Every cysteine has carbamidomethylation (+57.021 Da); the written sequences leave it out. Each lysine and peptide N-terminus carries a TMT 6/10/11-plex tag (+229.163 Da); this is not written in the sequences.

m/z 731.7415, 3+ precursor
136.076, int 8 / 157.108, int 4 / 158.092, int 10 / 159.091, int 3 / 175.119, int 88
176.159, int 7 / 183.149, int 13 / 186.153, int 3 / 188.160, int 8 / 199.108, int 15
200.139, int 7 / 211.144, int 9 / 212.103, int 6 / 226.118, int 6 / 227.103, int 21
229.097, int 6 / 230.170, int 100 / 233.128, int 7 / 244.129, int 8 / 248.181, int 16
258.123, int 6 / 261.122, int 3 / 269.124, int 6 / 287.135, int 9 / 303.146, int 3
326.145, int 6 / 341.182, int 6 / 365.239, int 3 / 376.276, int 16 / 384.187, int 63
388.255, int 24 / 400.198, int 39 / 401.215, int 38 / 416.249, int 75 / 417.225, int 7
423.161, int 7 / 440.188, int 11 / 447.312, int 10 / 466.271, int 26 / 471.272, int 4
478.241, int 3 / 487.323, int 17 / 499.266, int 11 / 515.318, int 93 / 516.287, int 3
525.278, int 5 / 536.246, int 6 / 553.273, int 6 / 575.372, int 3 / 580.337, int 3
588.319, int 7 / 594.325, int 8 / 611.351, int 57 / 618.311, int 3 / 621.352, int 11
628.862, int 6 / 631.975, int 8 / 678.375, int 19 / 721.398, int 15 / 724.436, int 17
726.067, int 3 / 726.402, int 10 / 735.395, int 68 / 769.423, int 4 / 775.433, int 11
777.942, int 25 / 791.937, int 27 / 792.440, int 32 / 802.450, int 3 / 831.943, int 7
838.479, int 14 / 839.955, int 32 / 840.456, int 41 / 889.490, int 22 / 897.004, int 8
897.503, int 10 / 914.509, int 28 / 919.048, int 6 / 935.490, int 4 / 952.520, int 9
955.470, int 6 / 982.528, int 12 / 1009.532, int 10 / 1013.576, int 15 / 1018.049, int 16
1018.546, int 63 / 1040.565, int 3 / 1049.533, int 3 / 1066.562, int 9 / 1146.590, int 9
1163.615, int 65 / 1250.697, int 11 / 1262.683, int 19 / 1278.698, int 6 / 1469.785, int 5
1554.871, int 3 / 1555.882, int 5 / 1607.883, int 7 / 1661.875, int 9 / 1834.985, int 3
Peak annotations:
ion	m/z
y1 +R	175.12
y3 +PE	401.22
y5 +PI	611.35
y6 +L	724.44
y7 +N	838.48
y8 +N	952.52
y9 +N	1066.56
y10 +P	1163.62
y11 +V	1262.68
y14^2 +PYR	839.96
y15^2 +V	889.49
b1 +W	416.25
b2 +V	515.32
b4 +PY	775.43
b5^2 +R	466.27
b8^2 +VPN	621.35
b9^2 +N	678.38
b10 +N	1469.79
b10^2	735.40
b11^2 +L	791.94
b12^2 +P	840.46
b13^2 +I	897.00
y1-18	157.11
y1-17	158.09
y2-17	287.14
y3-17	384.19
y5-17	594.33
y8-17	935.49
y9-17	1049.53
y10-17	1146.59
y14-17	1661.88
b5-17	914.51
b6-17	1013.58
b12-17^2	831.94
a1	388.26
a2	487.32
p-17^3	726.07
int(LP-28)	183.15
int(PE-28)	199.11
int(LP)	211.14
int(PN)	212.10
int(PE)	227.10
int(PY-28)	233.13
int(PY)	261.12
int(PNN)	326.15
int(PYR)	417.23
int(PNNN)	440.19
int(PNNNL)	553.27
imm Y	136.08
imm W	159.09
intact tag	230.17
b11^2+i	792.44
b13^2+i	897.50
Match: WVPYRVPNNNLPIPER
Reliability: 0.99
Mods: only the fixed ones; Formula: C99[13C]4H158N27[15N]O25; Theoretical neutral mass: 2192.2057 Da; Explained intensity: 74%; Cleavages seen: 13 of 15; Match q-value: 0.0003; Precursor neutral mass: 2192.203 Da; Residues whose order the peaks leave open: P3-Y4, P14-E15

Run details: The sample was taken from Homo sapiens. Experimental condition: material: lung tissue; clinical group: never-smoker lung adenocarcinoma without EGFR or ALK alteration; extract: tryptic peptides, high-pH reversed-phase fraction, global proteome; fraction: 15. Proteolytic enzyme: trypsin. Fragment spectra were generated by HCD and measured on Q Exactive.